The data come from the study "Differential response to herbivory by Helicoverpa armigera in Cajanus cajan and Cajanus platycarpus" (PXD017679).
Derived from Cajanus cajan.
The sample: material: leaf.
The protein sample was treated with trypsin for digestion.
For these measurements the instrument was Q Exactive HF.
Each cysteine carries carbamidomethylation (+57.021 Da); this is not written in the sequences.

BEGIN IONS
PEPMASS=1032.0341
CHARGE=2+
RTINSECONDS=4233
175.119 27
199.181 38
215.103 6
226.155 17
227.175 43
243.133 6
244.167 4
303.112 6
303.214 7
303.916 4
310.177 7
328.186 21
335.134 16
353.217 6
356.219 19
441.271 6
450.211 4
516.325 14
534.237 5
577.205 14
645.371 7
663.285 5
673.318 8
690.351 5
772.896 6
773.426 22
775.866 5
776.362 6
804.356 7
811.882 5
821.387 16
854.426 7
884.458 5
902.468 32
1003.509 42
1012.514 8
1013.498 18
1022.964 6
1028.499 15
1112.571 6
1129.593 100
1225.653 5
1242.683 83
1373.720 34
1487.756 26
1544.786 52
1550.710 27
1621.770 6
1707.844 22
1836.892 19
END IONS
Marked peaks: [(175.119, "y1 +R"), (303.214, "y2 +K"), (516.325, "y4 +NV"), (645.371, "y5 +E"), (773.426, "y6 +Q"), (902.468, "y7 +E"), (1129.593, "y9 +VQ"), (1242.683, "y10 +L"), (1373.720, "y11 +M"), (1487.756, "y12 +N"), (1544.786, "y13 +G"), (772.896, "y13(2+)"), (1707.844, "y14 +Y"), (854.426, "y14(2+)"), (1836.892, "y15 +E"), (227.175, "b2 +LL"), (356.219, "b3 +E"), (690.351, "b6 +YGN"), (821.387, "b7 +M"), (884.458, "y7-H2O"), (1012.514, "y8-H2O"), (1013.498, "y8-NH3"), (1112.571, "y9-NH3"), (1225.653, "y10-NH3"), (673.318, "b6-NH3"), (804.356, "b7-NH3"), (199.181, "a2"), (243.133, "internal-LE"), (303.112, "internal-GNM"), (335.134, "internal-YGN")]
Best candidate: LLEYGNMLVQEQENVKR
P(correct): 0.99
Modified residues: none
Chemical formula: C89H147N25O29S
Precursor error: +0.9 ppm
Bonds covered: 13 of 16
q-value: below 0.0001
Order not fixed by the main ion series: V9-Q10, N14-V15